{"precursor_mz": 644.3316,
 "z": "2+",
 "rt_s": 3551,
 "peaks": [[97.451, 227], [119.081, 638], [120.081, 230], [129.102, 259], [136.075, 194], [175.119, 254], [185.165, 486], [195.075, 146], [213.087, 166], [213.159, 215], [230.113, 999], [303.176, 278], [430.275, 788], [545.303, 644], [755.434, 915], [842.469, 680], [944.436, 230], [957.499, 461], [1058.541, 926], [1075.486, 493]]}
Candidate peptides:
#1 TQTDSPLN(deam)GVVR (0.99)
PTMs: deamidation on N8; Elemental formula: C53H90N16O21; Theoretical neutral mass: 1286.6466 Da; Matched intensity: 63%; Measured neutral mass: 1286.649 Da; Order not fixed by the main ion series: T1-Q2, P6-L7, G9-V11
Ions assigned:
- 175.119: y1
- 213.087: b2-NH3
- 230.113: b2
- 430.275: y4
- 545.303: y5
- 755.434: y7
- 842.469: y8
- 957.499: y9
- 1058.541: y10

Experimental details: Digested with trypsin. Spectra from Q Exactive Plus.